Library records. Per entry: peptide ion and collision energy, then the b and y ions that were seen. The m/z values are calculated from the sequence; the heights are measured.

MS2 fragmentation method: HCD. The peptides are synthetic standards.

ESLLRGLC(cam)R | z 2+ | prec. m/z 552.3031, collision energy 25
Mz: 487.782, ab: 100, id: y8++
Mz: 505.255, ab: 23, id: y4
Mz: 175.119, ab: 21, id: y1
Mz: 929.487, ab: 18, id: b8
Mz: 599.351, ab: 7, id: b5
Mz: 330.166, ab: 6, id: b3
Mz: 769.457, ab: 5, id: b7
Mz: 444.266, ab: 3, id: y7++
Mz: 217.082, ab: 3, id: b2
Mz: 335.150, ab: 3, id: y2
Mz: 465.247, ab: 3, id: b8++

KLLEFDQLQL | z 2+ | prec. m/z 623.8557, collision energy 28
Mz: 874.467, ab: 100, id: b7
Mz: 987.551, ab: 74, id: b8
Mz: 260.160, ab: 24, id: y2
Mz: 746.408, ab: 22, id: b6
Mz: 1115.609, ab: 17, id: b9
Mz: 631.381, ab: 16, id: b5
Mz: 484.313, ab: 16, id: b4
Mz: 437.737, ab: 14, id: b7++
Mz: 355.270, ab: 13, id: b3
Mz: 132.102, ab: 11, id: y1
Mz: 494.279, ab: 9, id: b8++
Mz: 373.245, ab: 4, id: y3
Mz: 558.308, ab: 4, id: b9++
Mz: 242.186, ab: 3, id: b2
Mz: 373.708, ab: 3, id: b6++
Mz: 501.303, ab: 1, id: y4
Mz: 892.441, ab: 1, id: y7

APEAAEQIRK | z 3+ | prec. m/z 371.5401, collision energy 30
Mz: 408.240, ab: 100, id: y7++
Mz: 472.762, ab: 64, id: y8++
Mz: 744.436, ab: 58, id: y6
Mz: 147.113, ab: 56, id: y1
Mz: 544.357, ab: 54, id: y4
Mz: 815.473, ab: 53, id: y7
Mz: 673.399, ab: 51, id: y5
Mz: 298.140, ab: 49, id: b3
Mz: 416.298, ab: 48, id: y3
Mz: 521.288, ab: 47, id: y9++
Mz: 944.516, ab: 32, id: y8
Mz: 369.177, ab: 30, id: b4
Mz: 372.722, ab: 27, id: y6++
Mz: 303.214, ab: 25, id: y2
Mz: 169.097, ab: 23, id: b2
Mz: 272.682, ab: 22, id: y4++
Mz: 337.203, ab: 12, id: y5++

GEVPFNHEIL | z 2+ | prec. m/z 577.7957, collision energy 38
Mz: 187.071, ab: 100, id: b2
Mz: 132.102, ab: 27, id: y1
Mz: 869.452, ab: 19, id: y7
Mz: 511.287, ab: 11, id: y4
Mz: 435.229, ab: 7, id: y7++
Mz: 286.140, ab: 5, id: b3
Mz: 245.186, ab: 5, id: y2
Mz: 772.399, ab: 4, id: y6
Mz: 910.405, ab: 3, id: b8
Mz: 781.363, ab: 2, id: b7
Mz: 968.520, ab: 1, id: y8
Mz: 1023.489, ab: 1, id: b9

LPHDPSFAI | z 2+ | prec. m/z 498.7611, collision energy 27
Mz: 865.420, ab: 100, id: b8
Mz: 132.102, ab: 89, id: y1
Mz: 794.383, ab: 77, id: b7
Mz: 203.139, ab: 65, id: y2
Mz: 463.230, ab: 23, id: b4
Mz: 647.315, ab: 18, id: b6
Mz: 433.214, ab: 9, id: b8++
Mz: 397.695, ab: 6, id: b7++
Mz: 348.203, ab: 5, id: b3
Mz: 883.431, ab: 5, id: y8
Mz: 534.292, ab: 2, id: y5
Mz: 350.207, ab: 2, id: y3
Mz: 324.161, ab: 2, id: b6++
Mz: 560.283, ab: 2, id: b5
Mz: 786.378, ab: 1, id: y7
Mz: 211.144, ab: 1, id: b2

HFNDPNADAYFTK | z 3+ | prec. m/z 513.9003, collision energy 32
Mz: 514.204, ab: 100, id: b4
Mz: 629.329, ab: 25, id: y5
Mz: 744.356, ab: 21, id: y6
Mz: 285.135, ab: 17, id: b2
Mz: 395.229, ab: 16, id: y3
Mz: 248.160, ab: 16, id: y2
Mz: 725.300, ab: 16, id: b6
Mz: 558.292, ab: 16, id: y4
Mz: 815.393, ab: 14, id: y7
Mz: 147.113, ab: 10, id: y1
Mz: 611.257, ab: 8, id: b5
Mz: 399.178, ab: 8, id: b3
Mz: 929.436, ab: 5, id: y8
Mz: 398.672, ab: 3, id: b7++
Mz: 363.154, ab: 3, id: b6++
Mz: 306.132, ab: 2, id: b5++
Mz: 697.294, ab: 2, id: b12++
Mz: 796.337, ab: 1, id: b7
Mz: 315.168, ab: 1, id: y5++
Mz: 982.401, ab: 1, id: b9
Mz: 279.650, ab: 1, id: y4++

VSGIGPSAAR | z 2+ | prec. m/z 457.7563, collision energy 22
Mz: 558.299, ab: 100, id: y6
Mz: 501.278, ab: 35, id: y5
Mz: 728.405, ab: 33, id: y8
Mz: 187.108, ab: 22, id: b2
Mz: 357.213, ab: 19, id: b4
Mz: 815.437, ab: 17, id: y9
Mz: 244.129, ab: 14, id: b3
Mz: 408.222, ab: 12, id: y9++
Mz: 364.706, ab: 10, id: y8++
Mz: 414.235, ab: 9, id: b5
Mz: 671.383, ab: 6, id: y7
Mz: 279.653, ab: 5, id: y6++
Mz: 336.195, ab: 3, id: y7++
Mz: 251.143, ab: 2, id: y5++
Mz: 246.156, ab: 1, id: y2
Mz: 404.225, ab: 1, id: y4
Mz: 175.119, ab: 1, id: y1
Mz: 317.193, ab: 1, id: y3
Mz: 669.357, ab: 1, id: b8
Mz: 740.394, ab: 1, id: b9
Mz: 598.320, ab: 1, id: b7
Mz: 511.287, ab: 1, id: b6

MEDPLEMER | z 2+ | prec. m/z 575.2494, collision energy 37
Mz: 774.381, ab: 100, id: y6
Mz: 564.245, ab: 20, id: y4
Mz: 175.119, ab: 19, id: y1
Mz: 889.408, ab: 17, id: y7
Mz: 677.329, ab: 16, id: y5
Mz: 435.202, ab: 16, id: y3
Mz: 261.090, ab: 14, id: b2
Mz: 1018.451, ab: 8, id: y8
Mz: 387.694, ab: 7, id: y6++
Mz: 376.117, ab: 6, id: b3
Mz: 304.162, ab: 3, id: y2

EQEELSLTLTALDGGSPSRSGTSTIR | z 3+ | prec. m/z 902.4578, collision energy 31
Mz: 1039.048, ab: 100, id: y21++
Mz: 938.990, ab: 79, id: y19++
Mz: 631.826, ab: 66, id: y13++
Mz: 995.532, ab: 41, id: y20++
Mz: 1095.590, ab: 41, id: y22++
Mz: 831.924, ab: 39, id: y17++
Mz: 888.466, ab: 35, id: y18++
Mz: 1224.632, ab: 24, id: y24++
Mz: 1160.111, ab: 23, id: y23++
Mz: 781.400, ab: 20, id: y16++
Mz: 258.108, ab: 20, id: b2
Mz: 175.119, ab: 15, id: y1
Mz: 689.339, ab: 13, id: y14++
Mz: 745.882, ab: 12, id: y15++
Mz: 387.151, ab: 9, id: b3
Mz: 516.194, ab: 6, id: b4
Mz: 1262.645, ab: 6, id: y13
Mz: 629.278, ab: 4, id: b5
Mz: 829.394, ab: 3, id: b7
Mz: 1215.610, ab: 3, id: b11
Mz: 716.310, ab: 2, id: b6
Mz: 531.289, ab: 2, id: y10++

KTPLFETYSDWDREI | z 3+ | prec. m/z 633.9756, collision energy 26
Mz: 920.411, ab: 100, id: y7
Mz: 718.352, ab: 73, id: y5
Mz: 833.379, ab: 61, id: y6
Mz: 532.273, ab: 57, id: y4
Mz: 817.445, ab: 54, id: b7
Mz: 716.398, ab: 26, id: b6
Mz: 884.912, ab: 20, id: b14++
Mz: 980.509, ab: 18, id: b8
Mz: 230.150, ab: 17, id: b2
Mz: 417.246, ab: 17, id: y3
Mz: 587.355, ab: 16, id: b5
Mz: 1083.474, ab: 15, id: y8
Mz: 440.287, ab: 14, id: b4
Mz: 132.102, ab: 13, id: y1
Mz: 542.241, ab: 13, id: y8++
Mz: 359.680, ab: 12, id: y5++
Mz: 1182.568, ab: 10, id: b10
Mz: 820.391, ab: 10, id: b13++
Mz: 460.709, ab: 9, id: y7++
Mz: 409.226, ab: 9, id: b7++
Mz: 835.888, ab: 7, id: y13++
Mz: 534.274, ab: 7, id: b9++
Mz: 1184.522, ab: 6, id: y9
Mz: 417.193, ab: 5, id: y6++
Mz: 1067.541, ab: 4, id: b9
Mz: 358.703, ab: 4, id: b6++
Mz: 591.787, ab: 3, id: b10++
Mz: 592.765, ab: 3, id: y9++
Mz: 886.412, ab: 2, id: y14++
Mz: 684.827, ab: 2, id: b11++
Mz: 490.758, ab: 2, id: b8++
Mz: 294.181, ab: 1, id: b5++

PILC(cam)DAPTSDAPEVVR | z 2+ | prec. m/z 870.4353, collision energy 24
Mz: 1070.548, ab: 100, id: y10
Mz: 670.323, ab: 37, id: b6
Mz: 765.367, ab: 30, id: y14++
Mz: 1141.585, ab: 28, id: y11
Mz: 211.144, ab: 26, id: b2
Mz: 1256.612, ab: 24, id: y12
Mz: 1416.642, ab: 24, id: y13
Mz: 1529.726, ab: 14, id: y14
Mz: 324.228, ab: 12, id: b3
Mz: 599.286, ab: 12, id: b5
Mz: 175.119, ab: 12, id: y1

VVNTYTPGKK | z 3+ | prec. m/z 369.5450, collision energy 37
Mz: 429.282, ab: 100, id: y4
Mz: 332.229, ab: 29, id: y3
Mz: 147.113, ab: 24, id: y1
Mz: 199.144, ab: 20, id: b2
Mz: 275.208, ab: 20, id: y2
Mz: 530.330, ab: 19, id: y5
Mz: 313.187, ab: 9, id: b3
Mz: 693.393, ab: 7, id: y6
Mz: 215.145, ab: 7, id: y4++
Mz: 414.235, ab: 5, id: b4
Mz: 794.441, ab: 4, id: y7
Mz: 908.484, ab: 2, id: y8